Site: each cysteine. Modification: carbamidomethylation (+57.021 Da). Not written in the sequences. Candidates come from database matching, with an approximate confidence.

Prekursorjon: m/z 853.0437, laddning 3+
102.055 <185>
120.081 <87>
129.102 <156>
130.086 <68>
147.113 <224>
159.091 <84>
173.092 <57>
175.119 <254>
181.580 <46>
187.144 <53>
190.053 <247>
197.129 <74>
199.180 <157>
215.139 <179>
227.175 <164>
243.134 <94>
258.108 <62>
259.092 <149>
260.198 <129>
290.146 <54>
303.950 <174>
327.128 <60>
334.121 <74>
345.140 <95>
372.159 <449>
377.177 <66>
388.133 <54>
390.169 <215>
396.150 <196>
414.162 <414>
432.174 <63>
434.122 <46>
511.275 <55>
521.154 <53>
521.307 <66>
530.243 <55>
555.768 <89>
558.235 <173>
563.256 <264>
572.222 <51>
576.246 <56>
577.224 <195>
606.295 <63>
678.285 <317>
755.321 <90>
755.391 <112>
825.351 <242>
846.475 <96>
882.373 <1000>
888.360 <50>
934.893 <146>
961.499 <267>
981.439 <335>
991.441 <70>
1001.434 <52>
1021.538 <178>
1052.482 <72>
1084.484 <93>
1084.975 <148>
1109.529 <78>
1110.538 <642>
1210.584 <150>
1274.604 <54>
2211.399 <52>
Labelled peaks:
| m/z | ion |
|---|---|
| 175.119 | y1 |
| 290.146 | y2 |
| 377.177 | y3 |
| 563.256 | y4 |
| 678.285 | y5 |
| 825.351 | y6 |
| 882.373 | y7 |
| 981.439 | y8 |
| 934.893 | y15(2+) |
| 991.441 | y16(2+) |
| 1084.484 | y17(2+) |
| 243.134 | b2 |
| 390.169 | b3 |
| 576.246 | b4 |
| 372.159 | b3-18 |
| 558.235 | b4-18 |
| 102.055 | a1 |
| 215.139 | a2 |
| 259.092 | int. EE |
| 334.121 | int. M[Oxidation]W |
| 388.133 | int. EEE |
| 120.081 | immonium F |
| 159.091 | immonium W |
Likeliest peptide: ELM[Oxidation]WLNEKEEEEVGFDWSDR
ID confidence: 99%
PTMs: oxidation on M3 | Calculated mass: 2556.1115 Da | Bonds covered: 12 of 19 | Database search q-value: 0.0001 | Observed mass: 2556.109 Da

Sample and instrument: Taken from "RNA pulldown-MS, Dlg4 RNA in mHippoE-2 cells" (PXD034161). The biological source of the sample is Mus musculus. Sample conditions: strain: mHippoE-2; material: hippocampal cell line lysate; extract: RNA pulldown, streptavidin-agarose, biotin elution. Peptides were produced with trypsin as the protease. Spectra from Q Exactive HF.